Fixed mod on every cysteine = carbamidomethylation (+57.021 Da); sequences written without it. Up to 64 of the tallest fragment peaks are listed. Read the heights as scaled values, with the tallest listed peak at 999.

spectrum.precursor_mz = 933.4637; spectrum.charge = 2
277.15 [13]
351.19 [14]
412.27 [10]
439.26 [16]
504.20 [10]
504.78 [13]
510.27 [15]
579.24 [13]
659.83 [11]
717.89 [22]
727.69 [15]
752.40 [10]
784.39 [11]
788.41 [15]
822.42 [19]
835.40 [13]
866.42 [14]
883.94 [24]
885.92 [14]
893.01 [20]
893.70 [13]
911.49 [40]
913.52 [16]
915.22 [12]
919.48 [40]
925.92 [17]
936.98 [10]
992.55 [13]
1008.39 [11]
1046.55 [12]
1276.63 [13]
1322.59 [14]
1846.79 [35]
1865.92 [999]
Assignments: 579.24 y(5) | 835.40 y(14)^2 | 883.94 y(15)^2 +P | 439.26 b(4) | 1865.92 p
Leading candidate: VPEISDELYKIDDAMK (confidence 0.90)
Modifications: none | Chemical formula: C82H132N18O29S | Matched intensity: 69% | Backbone bonds with an ion: 4 of 15 | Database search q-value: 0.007 | Protein: 3-hydroxyacyl-CoA dehydrogenase (SAMN05444388_102309, A0A1M5IZE1) | Position in protein: 376-391 | Observed mass: 1864.913 Da

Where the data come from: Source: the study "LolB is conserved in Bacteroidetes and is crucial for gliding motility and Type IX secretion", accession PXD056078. Material from Flavobacterium johnsoniae was analysed. The proteins had been digested by trypsin. The experiment used timsTOF Pro as its mass spectrometer.